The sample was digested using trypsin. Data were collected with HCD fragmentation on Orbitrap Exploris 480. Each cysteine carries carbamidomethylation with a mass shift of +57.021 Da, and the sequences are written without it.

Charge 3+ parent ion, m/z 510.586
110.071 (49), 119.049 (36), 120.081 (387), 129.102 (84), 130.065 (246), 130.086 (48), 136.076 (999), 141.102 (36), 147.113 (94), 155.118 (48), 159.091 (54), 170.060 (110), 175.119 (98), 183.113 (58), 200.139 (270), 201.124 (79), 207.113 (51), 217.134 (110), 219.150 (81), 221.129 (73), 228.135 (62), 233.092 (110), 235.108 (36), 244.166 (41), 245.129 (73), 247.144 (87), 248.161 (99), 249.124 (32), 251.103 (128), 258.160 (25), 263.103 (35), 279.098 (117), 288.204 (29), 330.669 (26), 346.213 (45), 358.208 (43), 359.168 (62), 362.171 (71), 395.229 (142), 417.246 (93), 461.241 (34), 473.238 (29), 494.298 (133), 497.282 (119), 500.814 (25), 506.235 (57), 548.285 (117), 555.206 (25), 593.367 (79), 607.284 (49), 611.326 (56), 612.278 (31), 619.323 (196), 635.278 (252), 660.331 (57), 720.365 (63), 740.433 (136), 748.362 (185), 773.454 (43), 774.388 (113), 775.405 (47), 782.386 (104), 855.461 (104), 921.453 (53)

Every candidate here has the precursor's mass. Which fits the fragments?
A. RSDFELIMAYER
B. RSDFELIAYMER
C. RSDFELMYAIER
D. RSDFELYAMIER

Candidate D. b and y ions matched to peaks: 6 for A, 7 for B, 7 for C and 9 for D.

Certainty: 99%
Marked peaks: 175.119: y1+ +R, 417.246: y3+ +IE, 548.285: y4+ +M, 619.323: y5+ +A, 782.386: y6+ +Y, 359.168: b3+ +RSD, 506.235: b4+ +F, 635.278: b5+ +E, 748.362: b6+ +L, 607.284: a5+, 720.365: a6+, 120.081: imm. F, 136.076: imm. Y
Likely also present: YDFVVFTK/2 at m/z 509.77, with 147.113: y1+, 248.161: y2+, 279.098: b2+, 395.229: y3+, 494.298: y4+, 593.367: y5+, 740.433: y6+, 855.461: y7+